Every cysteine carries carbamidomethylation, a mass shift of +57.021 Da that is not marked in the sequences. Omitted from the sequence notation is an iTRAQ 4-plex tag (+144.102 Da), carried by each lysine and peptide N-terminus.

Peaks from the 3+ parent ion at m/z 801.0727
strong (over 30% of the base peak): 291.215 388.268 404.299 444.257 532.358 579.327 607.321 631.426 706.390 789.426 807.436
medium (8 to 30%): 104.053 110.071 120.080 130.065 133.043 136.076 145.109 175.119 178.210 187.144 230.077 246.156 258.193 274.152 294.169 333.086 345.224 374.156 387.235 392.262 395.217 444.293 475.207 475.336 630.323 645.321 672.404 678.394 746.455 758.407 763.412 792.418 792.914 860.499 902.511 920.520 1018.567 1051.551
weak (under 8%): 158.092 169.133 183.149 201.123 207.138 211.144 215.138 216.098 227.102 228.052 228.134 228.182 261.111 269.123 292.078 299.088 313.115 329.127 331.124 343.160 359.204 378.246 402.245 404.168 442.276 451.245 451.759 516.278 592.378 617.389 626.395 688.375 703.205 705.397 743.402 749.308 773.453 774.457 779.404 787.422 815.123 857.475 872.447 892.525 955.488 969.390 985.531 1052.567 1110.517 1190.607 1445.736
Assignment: ELGYVTLMCGDGTNDVGALK (0.99)
Modified residues: only the fixed ones | Chemical formula: C97[13C]6H169N25[15N]2O34S2 | Calculated monoisotopic mass: 2400.1909 Da | Error: +2.2 ppm | Bond coverage: 16 of 19 | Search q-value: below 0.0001 | Measured neutral mass: 2400.196 Da
Fragment assignments: {"imm(M)": 104.05, "imm(C(cam))": 133.04, "imm(Y)": 136.08, "intact tag": 145.11, "int(TL-CO)": 187.14, "int(VT)": 201.12, "int(TL)": 215.14, "int(TN)": 216.10, "int(VGA)": 228.13, "int(ND)": 230.08, "a1": 246.16, "b1": 274.15, "y1": 291.22, "int(MC)": 292.08, "int(TND-H2O)": 313.12, "int(TND)": 331.12, "int(CGD)": 333.09, "int(DVGA)": 343.16, "b2": 387.24, "y2": 404.30, "b3": 444.26, "y3": 475.34, "y4": 532.36, "a4": 579.33, "b4": 607.32, "y5": 631.43, "a5": 678.39, "b5-H2O": 688.38, "b5": 706.39, "y6": 746.46, "b6-H2O": 789.43, "b6": 807.44, "y7": 860.50, "a7": 892.53, "b7-H2O": 902.51, "b7": 920.52, "y9": 1018.57, "y11": 1190.61}

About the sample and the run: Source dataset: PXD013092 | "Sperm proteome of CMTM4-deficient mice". The sample originates from Mus musculus. Sample details: material: sperm; itraq mix: Cmtm4 knockout and wild type. Enzymatic digestion was performed using trypsin. The measurements were made on Q Exactive.